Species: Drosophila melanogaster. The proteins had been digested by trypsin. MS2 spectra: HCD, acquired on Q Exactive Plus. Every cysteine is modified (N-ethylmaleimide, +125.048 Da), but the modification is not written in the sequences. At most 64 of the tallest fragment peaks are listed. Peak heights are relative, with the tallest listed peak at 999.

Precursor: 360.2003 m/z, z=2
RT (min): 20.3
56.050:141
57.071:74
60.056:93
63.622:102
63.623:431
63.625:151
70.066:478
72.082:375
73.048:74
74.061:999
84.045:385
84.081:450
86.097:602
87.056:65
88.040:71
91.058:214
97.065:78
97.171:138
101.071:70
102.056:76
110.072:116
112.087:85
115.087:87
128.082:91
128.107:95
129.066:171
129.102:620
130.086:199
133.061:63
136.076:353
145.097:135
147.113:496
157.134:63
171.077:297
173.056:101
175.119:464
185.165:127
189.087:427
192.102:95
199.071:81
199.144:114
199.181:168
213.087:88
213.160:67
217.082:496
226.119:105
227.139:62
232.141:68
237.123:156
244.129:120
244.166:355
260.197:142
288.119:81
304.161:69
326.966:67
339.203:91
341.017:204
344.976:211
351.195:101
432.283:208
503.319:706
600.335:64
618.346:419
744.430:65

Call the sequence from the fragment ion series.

Precursor (2+) at m/z 360.2003: neutral mass 718.386 Da.

Start at 19.018 (water plus a proton) and follow the y series from the C-terminus:
y1 147.113: +128.095 = K
y2 260.197: +113.084 = L/I
y4 432.283: +172.086 = a gap consistent with A + T
y5 503.319: +71.036 = A
y6 618.346: +115.027 = D
Whole peptide (MH+) minus the last y ion: 101.05 = T

b series | from N-terminus | start H+ (1.007):
b2 217.082: +216.075 = a gap consistent with D + T, or E + S
b3 288.119: +71.037 = A

Putting the steps together: TDA{172.086}LK. This is not a full sequence. Any L could be I.

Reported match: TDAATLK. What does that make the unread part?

- AT: calculated 172.085, observed 172.086
The peptide's calculated mass is 718.386 Da.

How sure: very high, 98%
Marked peaks: {"a1+": 74.061, "Imm-K-NH3": 84.081, "Imm-L/I": 86.097, "Imm-D": 88.040, "y1-H2O+": 129.102, "y1-NH3+": 130.086, "y1+": 147.113, "a2+": 189.087, "b2-H2O+": 199.071, "b2+": 217.082, "internal AAT-H2O": 226.119, "internal AAT": 244.129, "y2+": 260.197, "b3+": 288.119, "parent-H2O++": 351.195, "y4+": 432.283, "y5+": 503.319, "y6-H2O+": 600.335, "y6+": 618.346}